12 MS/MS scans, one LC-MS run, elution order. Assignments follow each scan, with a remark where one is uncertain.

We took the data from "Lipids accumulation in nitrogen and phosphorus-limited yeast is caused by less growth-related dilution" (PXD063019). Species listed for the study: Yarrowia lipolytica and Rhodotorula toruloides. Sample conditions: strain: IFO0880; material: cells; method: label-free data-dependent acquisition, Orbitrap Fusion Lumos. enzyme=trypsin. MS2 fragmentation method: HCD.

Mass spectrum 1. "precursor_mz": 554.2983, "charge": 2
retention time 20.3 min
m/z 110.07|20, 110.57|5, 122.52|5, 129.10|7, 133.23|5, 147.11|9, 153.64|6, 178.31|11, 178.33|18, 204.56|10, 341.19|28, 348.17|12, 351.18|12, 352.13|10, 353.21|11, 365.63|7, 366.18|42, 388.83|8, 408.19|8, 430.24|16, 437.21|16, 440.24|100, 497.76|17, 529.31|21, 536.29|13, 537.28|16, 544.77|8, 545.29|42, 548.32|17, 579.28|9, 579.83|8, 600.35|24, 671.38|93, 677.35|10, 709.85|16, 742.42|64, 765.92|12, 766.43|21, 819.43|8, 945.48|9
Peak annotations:
430.24	y4
529.31	y5 +V
600.35	y6 +A
671.38	y7 +A
742.42	y8 +A
440.24	y9++ +H
497.76	y10++ +D
366.18	b3 +LDH
437.21	b4 +A
579.28	b6 +AA
341.19	y3-H2O
348.17	b3-H2O
545.29	precursor-H2O++
351.18	int. HAAA
110.07	imm H
Top candidate: LDHAAAVASPR, 0.99
Observed mass: 1106.582 Da

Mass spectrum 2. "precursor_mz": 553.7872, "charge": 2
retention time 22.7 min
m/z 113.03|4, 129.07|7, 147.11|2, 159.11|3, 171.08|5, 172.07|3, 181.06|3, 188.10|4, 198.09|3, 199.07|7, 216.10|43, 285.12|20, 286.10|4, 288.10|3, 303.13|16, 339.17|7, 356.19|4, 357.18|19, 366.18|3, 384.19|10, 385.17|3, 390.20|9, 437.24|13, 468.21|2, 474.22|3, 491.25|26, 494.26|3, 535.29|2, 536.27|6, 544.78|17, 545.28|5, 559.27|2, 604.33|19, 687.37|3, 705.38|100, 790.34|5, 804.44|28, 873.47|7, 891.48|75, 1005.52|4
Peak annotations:
147.11	y1 +K
390.20	y3 +NE
491.25	y4 +T
604.33	y5 +I
705.38	y6 +T
804.44	y7 +V
891.48	y8 +S
1005.52	y9 +N
216.10	b2 +TN
303.13	b3 +S
474.22	y4-NH3
687.37	y6-H2O
873.47	y8-H2O
437.24	y8-H2O++
494.26	y9-H2O++
198.09	b2-H2O
199.07	b2-NH3
285.12	b3-H2O
286.10	b3-NH3
384.19	b4-H2O
385.17	b4-NH3
188.10	a2
544.78	precursor-H2O++
545.28	precursor-NH3++
Top candidate: TNSVTITNEK, 0.99
Observed mass: 1105.560 Da

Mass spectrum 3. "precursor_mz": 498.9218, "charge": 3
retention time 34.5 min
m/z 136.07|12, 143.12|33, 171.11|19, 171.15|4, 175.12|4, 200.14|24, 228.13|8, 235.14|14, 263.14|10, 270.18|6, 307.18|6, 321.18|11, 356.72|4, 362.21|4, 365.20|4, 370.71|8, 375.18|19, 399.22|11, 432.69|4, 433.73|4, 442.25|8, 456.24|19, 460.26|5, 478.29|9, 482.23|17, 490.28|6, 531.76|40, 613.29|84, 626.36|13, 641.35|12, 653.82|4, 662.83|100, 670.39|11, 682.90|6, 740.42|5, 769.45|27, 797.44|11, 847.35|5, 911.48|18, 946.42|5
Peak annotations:
175.12	y1 +R
460.26	y3 +RE
375.18	y6++ +SSD
432.69	y7++ +D
482.23	y8++ +V
531.76	y9++ +V
613.29	y10++ +Y
662.83	y11++ +V
171.11	b2 +AV
270.18	b3 +V
442.25	y3-H2O
847.35	y7-NH3
946.42	y8-NH3
653.82	y11-H2O++
143.12	a2
235.14	int. VY-CO
263.14	int. VY
362.21	int. VVY
136.07	imm Y
Top candidate: AVVYVVDSSDRER, 0.99
Observed mass: 1493.744 Da

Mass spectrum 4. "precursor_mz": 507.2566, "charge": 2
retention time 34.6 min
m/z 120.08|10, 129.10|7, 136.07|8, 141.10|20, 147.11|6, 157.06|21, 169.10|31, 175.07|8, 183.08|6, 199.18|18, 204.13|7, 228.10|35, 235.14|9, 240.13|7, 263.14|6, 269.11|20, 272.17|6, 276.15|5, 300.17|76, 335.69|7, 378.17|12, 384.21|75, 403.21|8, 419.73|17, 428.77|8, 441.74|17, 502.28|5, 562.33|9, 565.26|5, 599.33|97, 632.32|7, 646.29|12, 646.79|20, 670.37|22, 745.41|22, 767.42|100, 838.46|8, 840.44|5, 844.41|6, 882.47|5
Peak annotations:
147.11	y1 +K
276.15	y2 +E
632.32	y5 +NLE
745.41	y6 +L
882.47	y7 +H
441.74	y7++
269.11	b2 +MH
129.10	y1-H2O
Top candidate: MHLNLEEK, 0.90
Observed mass: 1012.499 Da

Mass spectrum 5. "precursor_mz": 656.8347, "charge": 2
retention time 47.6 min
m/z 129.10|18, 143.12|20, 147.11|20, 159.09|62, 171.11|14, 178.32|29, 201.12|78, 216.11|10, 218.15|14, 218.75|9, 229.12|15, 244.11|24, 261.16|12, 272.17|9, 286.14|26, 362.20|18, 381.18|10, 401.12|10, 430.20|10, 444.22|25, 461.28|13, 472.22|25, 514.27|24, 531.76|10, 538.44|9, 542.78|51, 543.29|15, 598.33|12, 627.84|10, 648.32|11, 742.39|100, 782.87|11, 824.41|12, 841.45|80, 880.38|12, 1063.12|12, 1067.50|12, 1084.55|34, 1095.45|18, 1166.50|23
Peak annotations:
147.11	y1 +K
261.16	y2 +N
362.20	y3 +T
461.28	y4 +V
598.33	y5 +H
742.39	y7 +SG
841.45	y8 +V
514.27	y9++ +W
1084.55	y10 +G
542.78	y10++
229.12	b2 +DL
286.14	b3 +G
472.22	b4 +W
129.10	y1-H2O
201.12	a2
444.22	a4
648.32	precursor-NH3++
143.12	int. LG-CO
171.11	int. LG
216.11	int. GW-CO
244.11	int. GW
159.09	imm W
Top candidate: DLGWVSGHVTNK, 0.99
Protein: Myosin 5 (FGENESH: predicted gene_17.57, A0A0K3CQS6); Taxon: Rhodotorula toruloides; Observed mass: 1311.655 Da

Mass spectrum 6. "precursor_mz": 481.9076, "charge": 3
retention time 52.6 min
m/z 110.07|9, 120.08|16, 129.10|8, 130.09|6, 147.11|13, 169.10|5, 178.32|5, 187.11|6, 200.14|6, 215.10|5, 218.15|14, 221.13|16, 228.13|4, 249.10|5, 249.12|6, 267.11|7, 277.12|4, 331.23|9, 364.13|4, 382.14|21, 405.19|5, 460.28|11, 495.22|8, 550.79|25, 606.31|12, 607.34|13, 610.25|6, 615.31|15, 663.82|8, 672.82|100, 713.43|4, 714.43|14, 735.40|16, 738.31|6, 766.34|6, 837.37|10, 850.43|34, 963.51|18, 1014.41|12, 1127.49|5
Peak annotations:
147.11	y1 +K
218.15	y2 +A
331.23	y3 +I
460.28	y4 +E
607.34	y5 +F
735.40	y7 +GA
850.43	y8 +D
963.51	y9 +I
550.79	y10++ +H
615.31	y11++ +E
672.82	y12++ +D
215.10	b2 +VD
766.34	b7
837.37	b8 +A
129.10	y1-H2O
130.09	y1-NH3
200.14	y2-H2O
606.31	y11-H2O++
663.82	y12-H2O++
187.11	a2
249.10	int. EH-H2O
249.12	int. FE-CO
267.11	int. EH
277.12	int. FE
364.13	int. DEH-H2O
382.14	int. DEH
495.22	int. DEHI
110.07	imm H
120.08	imm F
Top candidate: VDEHIDGAFEIAK, 0.99
Observed mass: 1442.701 Da

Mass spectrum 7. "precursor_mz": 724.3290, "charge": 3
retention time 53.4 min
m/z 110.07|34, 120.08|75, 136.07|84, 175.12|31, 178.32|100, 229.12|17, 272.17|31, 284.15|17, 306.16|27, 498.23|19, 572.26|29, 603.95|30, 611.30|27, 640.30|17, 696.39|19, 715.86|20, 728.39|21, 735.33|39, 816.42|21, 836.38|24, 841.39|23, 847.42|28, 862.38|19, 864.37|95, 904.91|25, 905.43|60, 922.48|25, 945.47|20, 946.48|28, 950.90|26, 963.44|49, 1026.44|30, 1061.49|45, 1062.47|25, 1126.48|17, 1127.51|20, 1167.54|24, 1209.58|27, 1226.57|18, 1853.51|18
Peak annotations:
175.12	y1 +R
306.16	y2 +M
572.26	y4 +HE
735.33	y5 +Y
864.37	y6 +E
963.44	y7 +V
1167.54	y9 +GF
836.38	y14++
904.91	y15++ +H
841.39	b8
1061.49	b10 +YG
229.12	int. VE
110.07	imm H
120.08	imm F
136.07	imm Y
Top candidate: SFQHGGINYGFVEYHEMR, 0.99
Observed mass: 2169.965 Da

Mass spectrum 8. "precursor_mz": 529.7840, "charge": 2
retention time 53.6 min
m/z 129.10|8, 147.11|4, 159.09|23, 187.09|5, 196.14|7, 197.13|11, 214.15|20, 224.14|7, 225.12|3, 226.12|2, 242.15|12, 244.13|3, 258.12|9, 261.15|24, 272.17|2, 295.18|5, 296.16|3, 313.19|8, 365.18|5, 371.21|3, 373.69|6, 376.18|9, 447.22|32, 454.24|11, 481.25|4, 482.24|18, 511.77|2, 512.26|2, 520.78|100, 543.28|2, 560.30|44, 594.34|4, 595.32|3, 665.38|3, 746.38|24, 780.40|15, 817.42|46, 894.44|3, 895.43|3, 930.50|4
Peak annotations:
147.11	y1 +K
261.15	y2 +N
376.18	y3 +D
447.22	y4 +A
560.30	y5 +L
746.38	y6 +W
373.69	y6++
817.42	y7 +A
930.50	y8 +L
242.15	b2 +QL
313.19	b3 +A
129.10	y1-H2O
244.13	y2-NH3
543.28	y5-NH3
365.18	y6-NH3++
224.14	b2-H2O
225.12	b2-NH3
295.18	b3-H2O
296.16	b3-NH3
481.25	b4-H2O
482.24	b4-NH3
594.34	b5-H2O
595.32	b5-NH3
665.38	b6-H2O
780.40	b7-H2O
894.44	b8-H2O
895.43	b8-NH3
214.15	a2
520.78	precursor-H2O++
258.12	int. AW
371.21	int. LAW
159.09	imm W
Top candidate: QLAWLADNK, 0.99
Observed mass: 1057.553 Da

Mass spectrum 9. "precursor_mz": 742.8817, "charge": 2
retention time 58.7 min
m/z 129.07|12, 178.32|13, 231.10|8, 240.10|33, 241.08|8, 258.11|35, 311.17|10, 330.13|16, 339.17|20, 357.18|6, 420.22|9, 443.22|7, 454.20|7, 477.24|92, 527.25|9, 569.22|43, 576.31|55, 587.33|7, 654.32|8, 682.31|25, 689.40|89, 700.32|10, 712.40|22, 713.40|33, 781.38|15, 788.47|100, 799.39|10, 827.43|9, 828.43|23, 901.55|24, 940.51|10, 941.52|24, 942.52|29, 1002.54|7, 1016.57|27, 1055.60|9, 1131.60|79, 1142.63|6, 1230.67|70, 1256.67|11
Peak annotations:
712.40	y6
827.43	y7 +D
940.51	y8 +I
231.10	b2 +TE
527.25	b5-H2O
Top candidate: TENSLIDPETPLR, 0.90
Observed mass: 1483.749 Da

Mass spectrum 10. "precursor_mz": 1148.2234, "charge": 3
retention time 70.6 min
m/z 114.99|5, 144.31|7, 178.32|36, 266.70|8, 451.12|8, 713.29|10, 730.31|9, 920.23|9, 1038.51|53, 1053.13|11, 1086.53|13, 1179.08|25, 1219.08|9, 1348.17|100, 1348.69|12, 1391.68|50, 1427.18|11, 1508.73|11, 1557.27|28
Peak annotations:
1179.08	y23++
1348.17	y26++ +PQL
1391.68	y27++ +S
1508.73	y29++ +YA
1557.27	y30++ +P
1086.53	b11
730.31	b8-H2O
Top candidate: ANGSPYASPQLGQSGTFGANAVQLQHDLAEQTGK, 0.60; else another sequence or form, 0.40
Observed mass: 3441.648 Da

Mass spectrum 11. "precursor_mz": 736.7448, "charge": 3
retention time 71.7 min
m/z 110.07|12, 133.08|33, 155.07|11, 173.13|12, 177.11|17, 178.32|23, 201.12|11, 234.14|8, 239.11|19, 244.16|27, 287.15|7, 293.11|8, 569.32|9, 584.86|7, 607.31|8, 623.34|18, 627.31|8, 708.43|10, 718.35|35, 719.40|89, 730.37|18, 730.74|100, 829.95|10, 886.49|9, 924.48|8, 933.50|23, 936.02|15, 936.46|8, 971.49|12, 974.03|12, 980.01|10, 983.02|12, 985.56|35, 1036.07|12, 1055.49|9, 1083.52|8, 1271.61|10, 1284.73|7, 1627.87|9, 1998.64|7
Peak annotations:
244.16	y2 +PK
886.49	y16++
936.02	y17++ +V
985.56	y18++ +V
1036.07	y19++ +T
239.11	b2 +HT
933.50	b17++
983.02	b18++ +V
924.48	b17-H2O++
974.03	b18-H2O++
730.74	precursor-H2O+++
173.13	int. TV-CO
201.12	int. TV
110.07	imm H
Top candidate: HTVVTVSTVTDDVRLLEVPK, 0.90
Observed mass: 2207.213 Da

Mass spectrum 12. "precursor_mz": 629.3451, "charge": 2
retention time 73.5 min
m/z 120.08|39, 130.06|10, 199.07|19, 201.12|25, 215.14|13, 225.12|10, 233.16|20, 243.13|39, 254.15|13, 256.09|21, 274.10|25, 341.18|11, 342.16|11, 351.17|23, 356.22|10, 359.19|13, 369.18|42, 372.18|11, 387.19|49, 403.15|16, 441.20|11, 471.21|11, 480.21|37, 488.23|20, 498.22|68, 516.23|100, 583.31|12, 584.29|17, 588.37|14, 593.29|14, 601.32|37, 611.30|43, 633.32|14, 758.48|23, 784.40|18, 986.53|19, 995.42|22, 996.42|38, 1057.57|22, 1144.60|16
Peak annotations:
588.37	y6
758.48	y8 +GI
986.53	y9 +C(nem)
1057.57	y10 +A
1144.60	y11 +S
201.12	b2 +LS
254.15	b3-H2O
Top candidate: LSAC(nem)GIAAIVSK, 0.90
Observed mass: 1256.676 Da